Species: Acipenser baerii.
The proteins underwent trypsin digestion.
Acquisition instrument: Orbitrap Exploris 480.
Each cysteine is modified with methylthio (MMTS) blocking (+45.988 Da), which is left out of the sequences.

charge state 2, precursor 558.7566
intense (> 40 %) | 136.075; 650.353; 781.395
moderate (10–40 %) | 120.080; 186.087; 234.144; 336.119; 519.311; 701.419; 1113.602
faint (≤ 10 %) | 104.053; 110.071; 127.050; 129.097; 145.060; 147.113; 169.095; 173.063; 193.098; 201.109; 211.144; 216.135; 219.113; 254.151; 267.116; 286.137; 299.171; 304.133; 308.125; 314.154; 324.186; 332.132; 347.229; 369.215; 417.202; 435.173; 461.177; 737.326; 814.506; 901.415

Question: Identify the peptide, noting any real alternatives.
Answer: DGYMMTAISK
Est. probability: 0.99

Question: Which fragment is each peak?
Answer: [(147.113, "y_1"), (234.144, "y_2"), (347.229, "y_3"), (519.311, "y_5"), (650.353, "y_6"), (781.395, "y_7"), (336.119, "b_3"), (216.135, "y_2-H2O"), (145.060, "a_2"), (308.125, "a_3"), (304.133, "internal-MTA"), (435.173, "internal-MMTA"), (104.053, "immonium M"), (136.075, "immonium Y")]

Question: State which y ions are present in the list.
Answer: y1, y2, y3, y5, y6 and y7.

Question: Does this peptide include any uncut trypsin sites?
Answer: No, none.